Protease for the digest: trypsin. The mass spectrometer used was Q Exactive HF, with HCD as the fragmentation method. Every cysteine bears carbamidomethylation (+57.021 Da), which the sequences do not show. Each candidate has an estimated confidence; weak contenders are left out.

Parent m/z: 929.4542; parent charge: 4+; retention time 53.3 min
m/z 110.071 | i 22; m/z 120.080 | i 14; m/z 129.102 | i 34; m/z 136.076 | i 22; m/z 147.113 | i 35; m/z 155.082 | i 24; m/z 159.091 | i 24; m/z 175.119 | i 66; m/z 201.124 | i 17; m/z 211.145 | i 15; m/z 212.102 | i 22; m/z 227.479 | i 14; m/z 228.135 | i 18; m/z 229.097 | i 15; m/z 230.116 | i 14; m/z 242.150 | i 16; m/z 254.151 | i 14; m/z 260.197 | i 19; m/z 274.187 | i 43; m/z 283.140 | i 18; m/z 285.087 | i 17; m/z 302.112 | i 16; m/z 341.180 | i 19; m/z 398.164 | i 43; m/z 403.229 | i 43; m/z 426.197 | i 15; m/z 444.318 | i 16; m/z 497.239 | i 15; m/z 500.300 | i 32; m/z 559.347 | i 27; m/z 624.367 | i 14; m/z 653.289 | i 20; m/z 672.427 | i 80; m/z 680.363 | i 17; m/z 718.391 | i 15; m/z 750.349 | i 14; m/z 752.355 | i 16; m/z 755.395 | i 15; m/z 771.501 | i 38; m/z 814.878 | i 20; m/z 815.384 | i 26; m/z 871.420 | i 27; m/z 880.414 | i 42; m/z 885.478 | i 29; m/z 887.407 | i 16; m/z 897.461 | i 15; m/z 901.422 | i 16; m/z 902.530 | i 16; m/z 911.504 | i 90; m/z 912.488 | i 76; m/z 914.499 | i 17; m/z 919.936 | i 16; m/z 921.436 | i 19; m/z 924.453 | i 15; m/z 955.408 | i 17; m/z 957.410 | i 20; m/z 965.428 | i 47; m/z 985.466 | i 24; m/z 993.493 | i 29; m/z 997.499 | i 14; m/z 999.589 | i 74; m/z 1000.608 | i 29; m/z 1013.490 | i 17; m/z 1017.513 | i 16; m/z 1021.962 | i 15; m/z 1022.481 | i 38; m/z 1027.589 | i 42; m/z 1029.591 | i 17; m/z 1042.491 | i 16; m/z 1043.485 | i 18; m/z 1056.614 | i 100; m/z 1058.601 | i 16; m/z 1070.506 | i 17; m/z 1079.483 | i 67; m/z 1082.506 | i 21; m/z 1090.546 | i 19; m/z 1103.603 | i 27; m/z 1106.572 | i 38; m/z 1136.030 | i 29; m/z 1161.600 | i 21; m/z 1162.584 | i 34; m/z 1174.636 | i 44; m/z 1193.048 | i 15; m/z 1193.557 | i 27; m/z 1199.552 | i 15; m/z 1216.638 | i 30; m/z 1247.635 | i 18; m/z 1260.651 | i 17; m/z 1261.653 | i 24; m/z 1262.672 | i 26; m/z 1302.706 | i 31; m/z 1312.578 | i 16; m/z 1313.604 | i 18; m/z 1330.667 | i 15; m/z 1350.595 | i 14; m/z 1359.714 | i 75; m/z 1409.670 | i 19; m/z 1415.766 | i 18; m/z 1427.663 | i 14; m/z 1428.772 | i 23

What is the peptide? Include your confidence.
WDPDKTGDKPHMQTYEIDLNNCGPMVLDALIK, probable

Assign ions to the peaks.
147.113 → y1
260.197 → y2
444.318 → y4
559.347 → y5
672.427 → y6
771.501 → y7
902.530 → y8
999.589 → y9
500.300 → y9(2+)
1056.614 → y10
1216.638 → y11
1330.667 → y12
302.112 → b2
1043.485 → b9
965.428 → b16(2+)
1021.962 → b17(2+)
1079.483 → b18(2+)
1136.030 → b19(2+)
1193.048 → b20(2+)
129.102 → y1-H2O
341.180 → internal PDK
110.071 → immonium H
136.076 → immonium Y
159.091 → immonium W
1193.557 → b20(2+) isotope